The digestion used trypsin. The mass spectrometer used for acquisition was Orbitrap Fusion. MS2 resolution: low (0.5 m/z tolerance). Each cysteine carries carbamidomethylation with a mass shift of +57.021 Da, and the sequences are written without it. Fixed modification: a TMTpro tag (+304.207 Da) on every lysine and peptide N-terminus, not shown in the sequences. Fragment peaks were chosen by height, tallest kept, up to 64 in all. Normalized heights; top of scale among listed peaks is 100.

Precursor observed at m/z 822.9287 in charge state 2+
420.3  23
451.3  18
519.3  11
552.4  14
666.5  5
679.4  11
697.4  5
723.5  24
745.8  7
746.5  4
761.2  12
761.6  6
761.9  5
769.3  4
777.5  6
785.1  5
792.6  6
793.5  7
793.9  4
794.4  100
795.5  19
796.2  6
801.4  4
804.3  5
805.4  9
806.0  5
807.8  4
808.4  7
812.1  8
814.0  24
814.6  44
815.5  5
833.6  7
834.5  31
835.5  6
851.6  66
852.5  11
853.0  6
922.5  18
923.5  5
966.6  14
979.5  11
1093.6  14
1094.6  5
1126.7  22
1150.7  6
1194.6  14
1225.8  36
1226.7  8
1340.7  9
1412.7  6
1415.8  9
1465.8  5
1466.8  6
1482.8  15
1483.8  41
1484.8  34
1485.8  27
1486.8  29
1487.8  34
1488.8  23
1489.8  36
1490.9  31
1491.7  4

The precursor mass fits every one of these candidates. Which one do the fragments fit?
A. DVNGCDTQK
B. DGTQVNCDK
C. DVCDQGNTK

C
b and y ions matched to peaks: 7 for A, 5 for B and 16 for C.

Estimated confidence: very strong
Assigned peaks:
420.3	b1
451.3	y1
519.3	b2
552.4	y2
666.5	y3
679.4	b3
723.5	y4
794.4	b4
795.5	b4 iso1
814.0	p-H2O 2+
833.6	y5-H2O
834.5	y5-NH3
835.5	y5-NH3 iso1
851.6	y5
852.5	y5 iso1
922.5	b5
923.5	b5 iso1
966.6	y6
979.5	b6
1093.6	b7
1094.6	b7 iso1
1126.7	y7
1194.6	b8
1225.8	y8
1226.7	y8 iso1